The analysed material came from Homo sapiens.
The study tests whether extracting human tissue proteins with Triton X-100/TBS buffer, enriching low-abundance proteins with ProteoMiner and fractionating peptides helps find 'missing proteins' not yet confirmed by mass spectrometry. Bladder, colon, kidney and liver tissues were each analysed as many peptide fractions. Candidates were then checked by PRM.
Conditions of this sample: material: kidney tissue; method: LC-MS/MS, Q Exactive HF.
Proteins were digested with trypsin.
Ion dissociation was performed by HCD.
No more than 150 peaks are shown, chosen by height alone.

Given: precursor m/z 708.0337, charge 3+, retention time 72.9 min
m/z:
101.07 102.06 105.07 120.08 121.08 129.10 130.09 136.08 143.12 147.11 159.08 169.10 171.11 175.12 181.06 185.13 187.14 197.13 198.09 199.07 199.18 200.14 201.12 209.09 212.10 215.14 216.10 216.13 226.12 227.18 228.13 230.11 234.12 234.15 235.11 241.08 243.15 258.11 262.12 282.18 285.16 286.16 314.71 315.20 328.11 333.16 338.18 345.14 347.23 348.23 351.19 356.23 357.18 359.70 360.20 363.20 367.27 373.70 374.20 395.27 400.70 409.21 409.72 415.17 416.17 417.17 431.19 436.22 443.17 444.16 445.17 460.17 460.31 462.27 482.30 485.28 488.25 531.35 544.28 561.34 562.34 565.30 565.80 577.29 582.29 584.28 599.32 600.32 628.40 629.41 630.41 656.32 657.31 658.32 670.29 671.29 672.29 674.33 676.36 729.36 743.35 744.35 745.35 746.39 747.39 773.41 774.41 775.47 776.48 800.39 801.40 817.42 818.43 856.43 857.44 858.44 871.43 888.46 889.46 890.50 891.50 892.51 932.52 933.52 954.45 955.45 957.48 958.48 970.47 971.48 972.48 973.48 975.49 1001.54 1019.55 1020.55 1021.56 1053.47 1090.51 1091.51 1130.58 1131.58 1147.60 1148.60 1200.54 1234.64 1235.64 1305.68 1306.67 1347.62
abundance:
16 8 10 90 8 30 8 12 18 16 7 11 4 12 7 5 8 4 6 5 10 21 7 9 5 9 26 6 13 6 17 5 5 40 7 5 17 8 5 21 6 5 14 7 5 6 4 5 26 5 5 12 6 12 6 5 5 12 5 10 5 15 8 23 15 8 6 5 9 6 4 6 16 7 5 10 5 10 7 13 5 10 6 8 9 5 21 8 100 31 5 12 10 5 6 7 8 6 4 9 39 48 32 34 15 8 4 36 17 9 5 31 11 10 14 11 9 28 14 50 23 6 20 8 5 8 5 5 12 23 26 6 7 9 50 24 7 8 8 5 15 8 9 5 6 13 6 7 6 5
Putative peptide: NKIENFAASQEDFPALLSK [99%]
Modifications: none
Precursor mass error: +2.4 ppm
Matched intensity: 65%
Labelled peaks: 101.07 imm(Q), 102.06 imm(E), 120.08 imm(F), 121.08 imm(F) isotope, 129.10 y1-H2O, 130.09 y1-NH3, 147.11 y1, 159.08 internal-AS, 169.10 internal-PA, 185.13 internal-AL, 198.09 internal-SQ-H2O, 199.18 internal-LL-CO, 201.12 internal-LS, 212.10 internal-AAS-H2O, 216.10 internal-SQ, 216.13 y2-H2O, 226.12 b2-NH3, 227.18 internal-LL, 230.11 internal-AAS, 234.12 internal-NF-CO, 234.15 y2, 243.15 b2, 258.11 internal-QE, 262.12 internal-NF, 282.18 internal-PAL, 314.71 y6 2+, 315.20 y6 2+ isotope, 333.16 internal-NFA, 345.14 internal-SQE, 347.23 y3, 348.23 y3 isotope, 356.23 b3, 357.18 internal-IEN, 373.70 b6 2+, 374.20 b6 2+ isotope, 395.27 internal-PALL, 400.70 b7-NH3 2+, 409.21 b7 2+, 409.72 b7 2+ isotope, 431.19 internal-DFPA, 436.22 b8-NH3 2+, 460.17 internal-SQED, 460.31 y4, 482.30 internal-PALLS, 485.28 b4, 488.25 b9 2+, 531.35 y5, 565.30 y10-H2O 2+, 565.80 y10-H2O 2+ isotope, 582.29 b5-NH3, 599.32 b5, 600.32 b5 isotope, 628.40 y6, 629.41 y6 isotope, 630.41 y6 2nd isotope, 729.36 b6-NH3, 746.39 b6, 747.39 b6 isotope, 775.47 y7, 776.48 y7 isotope, 800.39 b7-NH3, 801.40 b7-NH3 isotope, 817.42 b7, 818.43 b7 isotope, 871.43 b8-NH3, 888.46 b8, 889.46 b8 isotope, 890.50 y8, 891.50 y8 isotope, 892.51 y8 2nd isotope, 957.48 b9-H2O, 958.48 b9-H2O isotope, 975.49 b9, 1001.54 y9-H2O, 1019.55 y9, 1020.55 y9 isotope, 1021.56 y9 2nd isotope, 1130.58 y10-NH3, 1131.58 y10-NH3 isotope, 1147.60 y10, 1148.60 y10 isotope, 1234.64 y11, 1235.64 y11 isotope, 1305.68 y12, 1347.62 b12